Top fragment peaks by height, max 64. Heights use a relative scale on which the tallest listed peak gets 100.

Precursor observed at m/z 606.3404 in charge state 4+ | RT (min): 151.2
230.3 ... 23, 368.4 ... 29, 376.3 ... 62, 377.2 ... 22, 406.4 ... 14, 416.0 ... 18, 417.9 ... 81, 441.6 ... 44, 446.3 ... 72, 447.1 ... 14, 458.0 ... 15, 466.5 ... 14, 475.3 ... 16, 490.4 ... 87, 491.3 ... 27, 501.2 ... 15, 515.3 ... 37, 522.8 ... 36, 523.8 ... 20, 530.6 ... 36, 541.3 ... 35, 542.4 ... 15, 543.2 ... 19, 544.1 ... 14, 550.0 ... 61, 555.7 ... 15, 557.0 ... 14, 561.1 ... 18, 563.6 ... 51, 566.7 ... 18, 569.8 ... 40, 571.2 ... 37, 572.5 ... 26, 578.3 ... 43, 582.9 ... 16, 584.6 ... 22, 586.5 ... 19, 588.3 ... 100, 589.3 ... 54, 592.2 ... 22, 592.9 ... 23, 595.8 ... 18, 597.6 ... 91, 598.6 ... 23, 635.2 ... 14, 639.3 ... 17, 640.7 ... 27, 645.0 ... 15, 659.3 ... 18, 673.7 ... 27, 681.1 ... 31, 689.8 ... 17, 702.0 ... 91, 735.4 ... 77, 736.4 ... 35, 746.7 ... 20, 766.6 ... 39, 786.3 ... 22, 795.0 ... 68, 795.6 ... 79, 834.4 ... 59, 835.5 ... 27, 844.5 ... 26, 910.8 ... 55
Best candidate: [+229.1629]-NMFLVGEGDSVITQVLNK[+229.1629], 99%
Modifications: a TMT 6/10/11-plex tag on the N-terminus and a TMT 6/10/11-plex tag on K18
Molecular formula: C102[13C]8H182N24[15N]2O32S
Precursor error: -0.8 ppm
Bond coverage: 13 of 17
From protein: PC4 and SFRS1-interacting protein (PSIP1, O75475)
Organism: Homo sapiens
Measured neutral mass: 2421.332 Da
Fragment matches: y1 at 376.3, y1 isotope at 377.2, y5++ at 416.0, y6++ at 466.5, b2 at 475.3, y2 at 490.4, y2 isotope at 491.3, y7++ at 522.8, y8++ at 572.5, y10++ at 673.7, b11++ at 689.8, y11++ at 702.0, b4 at 735.4, b4 isotope at 736.4, b12++ at 746.7, y12++ at 766.6, y13++ at 795.0, b5 at 834.4, b5 isotope at 835.5, y14++ at 844.5, b15++ at 910.8

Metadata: Taxonomy: Homo sapiens. Experimental condition: fraction: 2. Digestion protease: trypsin. Precursors were fragmented using CID; instrument: Orbitrap Fusion Lumos. Fragment m/z values are accurate only to about 0.5.